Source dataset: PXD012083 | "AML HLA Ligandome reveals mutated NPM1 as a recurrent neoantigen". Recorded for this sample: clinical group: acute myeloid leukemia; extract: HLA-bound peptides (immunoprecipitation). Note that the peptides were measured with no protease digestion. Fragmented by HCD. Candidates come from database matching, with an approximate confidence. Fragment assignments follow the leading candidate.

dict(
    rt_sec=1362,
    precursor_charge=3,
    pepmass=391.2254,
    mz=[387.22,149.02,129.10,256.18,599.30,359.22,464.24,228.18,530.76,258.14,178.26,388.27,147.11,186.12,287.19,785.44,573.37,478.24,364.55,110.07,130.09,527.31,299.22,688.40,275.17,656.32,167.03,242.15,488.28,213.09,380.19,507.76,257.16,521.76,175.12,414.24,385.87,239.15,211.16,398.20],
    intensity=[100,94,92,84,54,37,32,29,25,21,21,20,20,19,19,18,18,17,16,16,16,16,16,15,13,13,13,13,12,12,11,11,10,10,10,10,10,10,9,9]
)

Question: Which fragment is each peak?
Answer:
b3: 387.22
y1-H2O: 129.10
b2: 256.18
b5: 599.30
a3: 359.22
a2: 228.18
y2-NH3: 258.14
y1: 147.11
internal-GK: 186.12
y5^2+: 287.19
y7: 785.44
y5: 573.37
y1-NH3: 130.09
y6: 688.40
y2: 275.17
b6: 656.32
internal-IQ: 242.15
internal-PD: 213.09
y2-H2O: 257.16
internal-DGKI: 414.24
b2-NH3: 239.15
internal-PDGK: 398.20

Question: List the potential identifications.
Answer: RVMPDGKIQK [99%]